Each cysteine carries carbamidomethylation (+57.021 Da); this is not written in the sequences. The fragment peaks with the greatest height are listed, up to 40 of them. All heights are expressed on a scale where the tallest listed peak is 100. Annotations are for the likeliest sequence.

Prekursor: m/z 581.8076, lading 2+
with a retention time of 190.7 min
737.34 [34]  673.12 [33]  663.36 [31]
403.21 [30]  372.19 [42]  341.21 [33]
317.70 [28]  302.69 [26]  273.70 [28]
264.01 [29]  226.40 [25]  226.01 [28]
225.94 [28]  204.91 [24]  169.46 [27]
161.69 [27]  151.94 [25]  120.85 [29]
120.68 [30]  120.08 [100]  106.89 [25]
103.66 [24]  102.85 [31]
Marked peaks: 403.21 [y3 +PMR], 663.36 [y5 +LF], 372.19 [b3 +(pyro)-QLF], 120.08 [F immonium]
Candidates, best first:
1) (pyro)-QLFGALFPMR | 90%
Modifications: cyclisation to pyroglutamate on the N-terminus
Precursor error: +0.1 ppm
Explained intensity: 28%
Backbone bonds with an ion: 3 of 9
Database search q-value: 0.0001
Source protein: serine O-acetyltransferase (L490_1583, A0ABR4RDJ3)
Residues: 58-67

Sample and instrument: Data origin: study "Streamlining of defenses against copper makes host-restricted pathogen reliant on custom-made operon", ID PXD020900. Organism(s): Bordetella bronchiseptica. For digestion, trypsin was used. Source instrument: Q Exactive.